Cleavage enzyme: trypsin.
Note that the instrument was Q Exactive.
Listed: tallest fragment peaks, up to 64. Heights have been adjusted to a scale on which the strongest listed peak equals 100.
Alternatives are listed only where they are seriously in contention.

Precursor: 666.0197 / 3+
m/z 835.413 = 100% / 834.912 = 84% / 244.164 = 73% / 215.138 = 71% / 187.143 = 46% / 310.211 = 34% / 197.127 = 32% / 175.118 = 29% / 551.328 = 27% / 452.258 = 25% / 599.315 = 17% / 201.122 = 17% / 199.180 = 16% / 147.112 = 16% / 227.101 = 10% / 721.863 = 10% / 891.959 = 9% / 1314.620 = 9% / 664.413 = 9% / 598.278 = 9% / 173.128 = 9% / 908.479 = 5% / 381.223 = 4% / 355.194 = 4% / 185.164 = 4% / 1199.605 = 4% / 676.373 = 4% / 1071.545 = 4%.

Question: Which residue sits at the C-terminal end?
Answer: Residue: lysine (K).

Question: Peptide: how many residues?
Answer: Length: 18 residues.

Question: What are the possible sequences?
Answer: LTIPEKDGAYDELVAHPK 0.99

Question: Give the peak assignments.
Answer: y15²⁺ 13C = 835.413, y15²⁺ = 834.912, y2 = 244.164, b2 = 215.138, a2 = 187.143, b3-H2O = 310.211, b2-H2O = 197.127, y5 = 551.328, y4 = 452.258, y1 = 147.112, internal PE = 227.101, y13²⁺ = 721.863, y12 = 1314.620, y6 = 664.413, internal PEKDGA = 598.278, y8 = 908.479, y3 = 381.223, internal PEK = 355.194, y11 = 1199.605, y9 = 1071.545

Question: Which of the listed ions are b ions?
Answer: b2.

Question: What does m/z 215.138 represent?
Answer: At m/z 215.138: b2, corresponding to the first 2 residues (LT), charge 1+.